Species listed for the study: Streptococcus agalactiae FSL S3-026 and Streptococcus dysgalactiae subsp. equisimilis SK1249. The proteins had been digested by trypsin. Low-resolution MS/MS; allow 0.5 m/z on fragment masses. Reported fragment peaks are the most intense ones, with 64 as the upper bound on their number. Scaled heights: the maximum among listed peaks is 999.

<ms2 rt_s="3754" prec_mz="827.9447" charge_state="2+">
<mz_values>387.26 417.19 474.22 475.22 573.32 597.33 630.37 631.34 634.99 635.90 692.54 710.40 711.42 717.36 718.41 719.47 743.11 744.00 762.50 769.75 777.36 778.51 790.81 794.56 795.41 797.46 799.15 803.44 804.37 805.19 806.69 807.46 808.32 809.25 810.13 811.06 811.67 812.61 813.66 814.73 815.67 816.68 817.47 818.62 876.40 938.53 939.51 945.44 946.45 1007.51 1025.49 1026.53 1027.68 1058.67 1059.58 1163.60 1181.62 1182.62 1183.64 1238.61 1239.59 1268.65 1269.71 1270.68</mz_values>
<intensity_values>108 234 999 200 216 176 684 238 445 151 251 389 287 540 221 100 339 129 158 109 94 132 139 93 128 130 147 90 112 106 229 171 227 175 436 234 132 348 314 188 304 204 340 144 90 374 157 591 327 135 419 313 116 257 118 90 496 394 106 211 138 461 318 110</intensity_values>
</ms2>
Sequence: AVTDPIIDLSGVGGNAR
ID confidence: near certain
Other possibilities: none
Modified residues: none
Chemical formula: C70H119N21O25
Error: +3.8 ppm
Matched intensity: 63%
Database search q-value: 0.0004
Order taken from the database: A1-V2, T3-D4, P5-I6, D8-L9, G14-R17
Peak assignments: b4 at 387.26; y4 at 417.19; y5 at 474.22; y5 isotope at 475.22; y6 at 573.32; b6 at 597.33; y7 at 630.37; y7 isotope at 631.34; y13 2+ at 634.99; y14 2+ or b7-H2O at 692.54; b7 at 710.40; y8 at 717.36; y8 isotope at 718.41; y15 2+ at 743.11; a8 at 797.46; b9 at 938.53; b9 isotope at 939.51; y10 at 945.44; y10 isotope at 946.45; b10-H2O at 1007.51; b10 at 1025.49; b10 isotope at 1026.53; y11 at 1058.67; y11 isotope at 1059.58; b12-H2O at 1163.60; b12 at 1181.62; b12 isotope at 1182.62; b13 at 1238.61; b13 isotope at 1239.59; y13 at 1268.65; y13 isotope at 1269.71